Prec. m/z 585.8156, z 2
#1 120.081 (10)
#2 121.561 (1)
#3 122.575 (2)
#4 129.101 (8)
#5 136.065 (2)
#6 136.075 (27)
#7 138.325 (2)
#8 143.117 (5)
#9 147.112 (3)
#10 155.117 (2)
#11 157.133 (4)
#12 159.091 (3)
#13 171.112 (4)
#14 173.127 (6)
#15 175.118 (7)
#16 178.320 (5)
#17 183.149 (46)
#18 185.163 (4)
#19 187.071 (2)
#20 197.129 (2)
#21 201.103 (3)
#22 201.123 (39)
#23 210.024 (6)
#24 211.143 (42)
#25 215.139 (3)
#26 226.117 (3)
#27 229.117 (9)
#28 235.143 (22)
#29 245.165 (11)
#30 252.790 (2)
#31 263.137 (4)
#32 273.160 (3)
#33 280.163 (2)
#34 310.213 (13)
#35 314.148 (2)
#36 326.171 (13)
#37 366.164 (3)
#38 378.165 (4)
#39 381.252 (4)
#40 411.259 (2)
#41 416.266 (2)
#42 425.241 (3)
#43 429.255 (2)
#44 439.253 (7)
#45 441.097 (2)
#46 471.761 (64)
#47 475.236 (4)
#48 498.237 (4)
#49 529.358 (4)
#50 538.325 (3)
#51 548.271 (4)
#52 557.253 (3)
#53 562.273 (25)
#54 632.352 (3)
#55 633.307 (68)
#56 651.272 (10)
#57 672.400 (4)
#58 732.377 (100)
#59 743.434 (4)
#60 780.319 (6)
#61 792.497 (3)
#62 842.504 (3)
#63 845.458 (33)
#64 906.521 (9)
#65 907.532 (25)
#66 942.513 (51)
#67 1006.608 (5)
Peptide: DLPLVASNWR
Chance of being right: 99%
Close rivals: none close
Molecular formula: C53H83N15O15
Share of listed intensity explained: 68%
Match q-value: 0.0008
Observed mass: 1169.617 Da
Order taken from the database: D1-L2, N8-W9
Interpreted peaks:
  143.12 internal-VA-CO
  159.09 imm(W)
  171.11 internal-VA
  175.12 y1
  183.15 internal-LP-CO
  201.12 a2
  211.14 internal-LP
  229.12 b2
  310.21 internal-PLV
  326.17 b3
  411.26 a4
  439.25 b4
  471.76 y8++
  475.24 y3
  538.33 b5
  562.27 y4
  633.31 y5
  732.38 y6
  845.46 y7
  942.51 y8

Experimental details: Proteolysis was carried out with trypsin. Fragment spectra were generated by HCD and measured on LTQ Orbitrap Elite.